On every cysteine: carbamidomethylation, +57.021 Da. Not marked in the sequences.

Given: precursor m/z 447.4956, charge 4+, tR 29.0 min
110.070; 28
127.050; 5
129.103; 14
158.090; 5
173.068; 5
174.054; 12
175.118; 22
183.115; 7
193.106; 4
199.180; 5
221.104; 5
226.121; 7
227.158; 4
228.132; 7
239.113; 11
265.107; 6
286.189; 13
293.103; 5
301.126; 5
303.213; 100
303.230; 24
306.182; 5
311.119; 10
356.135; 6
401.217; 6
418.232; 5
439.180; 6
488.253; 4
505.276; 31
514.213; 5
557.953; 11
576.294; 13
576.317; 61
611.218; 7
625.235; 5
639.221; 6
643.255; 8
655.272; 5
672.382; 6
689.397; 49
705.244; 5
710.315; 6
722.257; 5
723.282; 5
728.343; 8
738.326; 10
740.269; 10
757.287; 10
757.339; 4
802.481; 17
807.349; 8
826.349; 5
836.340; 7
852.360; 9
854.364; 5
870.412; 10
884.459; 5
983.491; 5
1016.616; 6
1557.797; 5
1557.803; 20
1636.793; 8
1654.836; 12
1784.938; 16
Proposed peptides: unidentified
Neutral mass: 1785.953 Da

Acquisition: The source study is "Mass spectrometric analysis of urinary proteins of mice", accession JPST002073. This one is from Mus musculus. Mouse urinary proteins analysed by semiquantitative LC-MS/MS on a TripleTOF 5600. Digestion of the proteins employed trypsin. Run on TripleTOF 5600.